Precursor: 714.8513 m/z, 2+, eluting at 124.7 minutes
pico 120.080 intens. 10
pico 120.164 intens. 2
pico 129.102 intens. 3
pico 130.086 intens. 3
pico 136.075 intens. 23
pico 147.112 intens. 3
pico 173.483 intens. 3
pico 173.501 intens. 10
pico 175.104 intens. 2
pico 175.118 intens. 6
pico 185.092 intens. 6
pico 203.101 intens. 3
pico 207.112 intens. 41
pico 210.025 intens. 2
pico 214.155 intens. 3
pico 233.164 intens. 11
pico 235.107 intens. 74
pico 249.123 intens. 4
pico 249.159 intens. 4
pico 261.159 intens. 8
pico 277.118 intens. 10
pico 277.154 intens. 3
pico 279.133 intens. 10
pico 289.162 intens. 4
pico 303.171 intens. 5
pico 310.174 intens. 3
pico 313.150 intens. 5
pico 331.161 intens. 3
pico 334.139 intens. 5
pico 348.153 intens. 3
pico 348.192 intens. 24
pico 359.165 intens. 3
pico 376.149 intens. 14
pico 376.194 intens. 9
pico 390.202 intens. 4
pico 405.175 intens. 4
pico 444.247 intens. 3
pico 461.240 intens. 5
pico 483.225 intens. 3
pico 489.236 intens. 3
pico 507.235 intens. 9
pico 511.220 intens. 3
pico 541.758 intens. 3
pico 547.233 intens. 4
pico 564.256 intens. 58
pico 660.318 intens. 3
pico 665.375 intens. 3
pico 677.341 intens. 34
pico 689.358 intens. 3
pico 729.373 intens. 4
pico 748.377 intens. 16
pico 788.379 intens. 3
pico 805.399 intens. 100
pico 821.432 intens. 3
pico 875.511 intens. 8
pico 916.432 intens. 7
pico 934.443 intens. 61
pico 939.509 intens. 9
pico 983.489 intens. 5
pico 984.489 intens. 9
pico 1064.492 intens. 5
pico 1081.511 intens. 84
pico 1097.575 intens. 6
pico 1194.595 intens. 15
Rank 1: AYIFEGALGMSNR
How sure: 0.99
Mods: none | Elemental formula: C63H97N17O19S | Monoisotopic mass: 1427.6867 Da | Mass error: +0.9 ppm | Taxon: Mus musculus | Measured neutral mass: 1427.688 Da | Order not shown by the fragments: A1-Y2
Annotated peaks:
175.12 y1 +R
289.16 y2 +N
376.19 y3 +S
507.24 y4 +M
564.26 y5 +G
677.34 y6 +L
748.38 y7 +A
805.40 y8 +G
934.44 y9 +E
1081.51 y10 +F
1194.60 y11 +I
235.11 b2 +AY
348.19 b3 +I
359.17 y3-NH3
547.23 y5-NH3
660.32 y6-NH3
788.38 y8-NH3
916.43 y9-H2O
1064.49 y10-NH3
207.11 a2
233.16 internal IF-CO
249.12 internal FE-CO
249.16 internal YI-CO
261.16 internal IF
277.12 internal FE
277.15 internal YI
334.14 internal FEG
390.20 internal IFE
405.18 internal FEGA
120.08 immonium F
136.08 immonium Y

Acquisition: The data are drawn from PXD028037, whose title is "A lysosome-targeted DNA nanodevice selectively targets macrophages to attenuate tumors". The sample is from Mus musculus. The protein sample was treated with trypsin for digestion. Precursors were fragmented using HCD; instrument: Orbitrap Fusion Lumos.